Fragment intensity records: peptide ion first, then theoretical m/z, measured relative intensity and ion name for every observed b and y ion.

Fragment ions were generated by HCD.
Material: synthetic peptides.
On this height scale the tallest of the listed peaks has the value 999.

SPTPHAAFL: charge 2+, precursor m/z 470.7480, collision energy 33
853.457 Th / 40 [y8]
809.394 Th / 300 [b8]
756.404 Th / 240 [y7]
662.326 Th / 759 [b7]
655.356 Th / 549 [y6]
591.289 Th / 270 [b6]
558.303 Th / 420 [y5]
520.251 Th / 190 [b5]
427.232 Th / 300 [y8 2+]
421.245 Th / 20 [y4]
383.193 Th / 40 [b4]
350.207 Th / 20 [y3]
331.666 Th / 350 [b7 2+]
296.148 Th / 460 [b6 2+]
286.140 Th / 140 [b3]
279.170 Th / 899 [y2]
260.629 Th / 260 [b5 2+]
185.092 Th / 659 [b2]
132.102 Th / 999 [y1]

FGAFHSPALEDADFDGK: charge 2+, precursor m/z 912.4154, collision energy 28
1620.697 Th / 100 [b15]
1401.628 Th / 150 [y13]
1358.601 Th / 130 [b13]
1264.569 Th / 639 [y12]
1243.574 Th / 30 [b12]
1177.537 Th / 999 [y11]
1172.537 Th / 130 [b11]
1080.484 Th / 70 [y10]
1057.510 Th / 120 [b10]
1009.447 Th / 90 [y9]
928.468 Th / 80 [b9]
896.363 Th / 130 [y8]
838.881 Th / 70 [y16 2+]
815.383 Th / 70 [b8]
810.852 Th / 30 [b15 2+]
810.370 Th / 40 [y15 2+]
774.852 Th / 130 [y14 2+]
767.321 Th / 120 [y7]
701.318 Th / 310 [y13 2+]
679.804 Th / 40 [b13 2+]
652.294 Th / 230 [y6]
647.294 Th / 769 [b6]
581.257 Th / 140 [y5]
560.262 Th / 539 [b5]
466.230 Th / 310 [y4]
423.203 Th / 30 [b4]
319.161 Th / 200 [y3]
276.134 Th / 190 [b3]
205.097 Th / 30 [b2]
204.134 Th / 400 [y2]
147.113 Th / 30 [y1]

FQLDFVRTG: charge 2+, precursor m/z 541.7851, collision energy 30
935.495 Th / 40 [y8]
807.436 Th / 999 [y7]
694.352 Th / 420 [y6]
579.325 Th / 250 [y5]
504.245 Th / 20 [b4]
468.251 Th / 10 [y8 2+]
432.257 Th / 100 [y4]
389.218 Th / 50 [b3]
333.188 Th / 90 [y3]
276.134 Th / 679 [b2]
177.087 Th / 20 [y2]

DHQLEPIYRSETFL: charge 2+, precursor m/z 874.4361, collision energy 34
1495.779 Th / 40 [y12]
1367.721 Th / 120 [y11]
1254.636 Th / 140 [y10]
1125.594 Th / 490 [y9]
1028.541 Th / 10 [y8]
915.457 Th / 40 [y7]
816.923 Th / 10 [y13 2+]
752.394 Th / 40 [y6]
735.355 Th / 20 [b12 2+]
623.278 Th / 90 [b5]
494.236 Th / 140 [b4]
381.152 Th / 579 [b3]
279.170 Th / 30 [y2]
253.093 Th / 999 [b2]

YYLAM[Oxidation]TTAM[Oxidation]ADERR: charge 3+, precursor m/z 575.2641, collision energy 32
780.861 Th / 289 [y13 2+]
699.329 Th / 999 [y12 2+]
646.327 Th / 44 [y5]
642.787 Th / 843 [y11 2+]
607.269 Th / 311 [y10 2+]
533.751 Th / 266 [y9 2+]
483.227 Th / 67 [y8 2+]
460.263 Th / 222 [y3]
440.218 Th / 89 [b3]
432.703 Th / 44 [y7 2+]
331.220 Th / 155 [y2]
327.134 Th / 733 [b2]
230.635 Th / 44 [y3 2+]
175.119 Th / 133 [y1]
166.114 Th / 22 [y2 2+]

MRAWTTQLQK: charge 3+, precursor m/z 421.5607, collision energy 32
875.419 Th / 155 [b7]
747.361 Th / 155 [b6]
718.409 Th / 178 [y6]
646.313 Th / 400 [b5]
617.362 Th / 733 [y5]
545.265 Th / 943 [b4]
516.314 Th / 433 [y4]
388.255 Th / 821 [y3]
359.186 Th / 500 [b3]
323.660 Th / 44 [b5 2+]
309.184 Th / 44 [y5 2+]
288.149 Th / 511 [b2]
275.171 Th / 522 [y2]
273.136 Th / 122 [b4 2+]
147.113 Th / 999 [y1]